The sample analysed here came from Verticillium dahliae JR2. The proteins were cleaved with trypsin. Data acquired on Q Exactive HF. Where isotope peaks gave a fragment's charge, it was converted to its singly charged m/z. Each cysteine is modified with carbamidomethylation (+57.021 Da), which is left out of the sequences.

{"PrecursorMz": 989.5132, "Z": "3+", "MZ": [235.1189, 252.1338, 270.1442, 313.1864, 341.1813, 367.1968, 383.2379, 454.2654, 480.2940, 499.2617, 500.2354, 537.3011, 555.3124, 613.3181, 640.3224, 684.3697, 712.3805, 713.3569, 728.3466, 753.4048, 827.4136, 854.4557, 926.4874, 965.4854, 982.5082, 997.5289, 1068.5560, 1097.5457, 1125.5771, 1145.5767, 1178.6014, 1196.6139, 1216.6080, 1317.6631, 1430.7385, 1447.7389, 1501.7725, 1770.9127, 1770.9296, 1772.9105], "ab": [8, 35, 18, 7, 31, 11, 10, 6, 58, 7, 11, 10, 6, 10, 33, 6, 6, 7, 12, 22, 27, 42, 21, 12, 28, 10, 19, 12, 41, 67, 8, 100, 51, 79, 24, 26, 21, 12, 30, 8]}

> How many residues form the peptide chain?
The peptide has 29 residues.

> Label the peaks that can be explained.
y3 +HVK	383.24
y4 +P	480.29
y5 +C	640.32
y6 +I	753.40
y7 +T	854.46
y8 +Q	982.51
y9 +Y	1145.58
y10 +A	1216.61
y11 +T	1317.66
y12 +L	1430.74
y13 +A	1501.77
y16 +PTA	1770.91
b7	712.38
b8 +D	827.41
b9 +V	926.49
b10 +A	997.53
b11 +A	1068.56
b12 +G	1125.58
b13 +A	1196.61
y8-17	965.49
b4-18	367.20
b13-18	1178.60
b16-18	1447.74
int. PH	235.12
int. APT-18	252.13
int. APT	270.14
int. APTA	341.18
int. PTAAL	454.27
int. PTSVD	500.24
int. PTAALT	555.31
int. PTSVDI	613.32

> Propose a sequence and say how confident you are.
* VPTSVDIDVAAGAPTAALTAYQTICPHVK, strong, 95%

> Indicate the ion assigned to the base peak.
The signal at m/z 1196.6139 is annotated b13: the first 13 residues (VPTSVDIDVAAGA), charge 1+.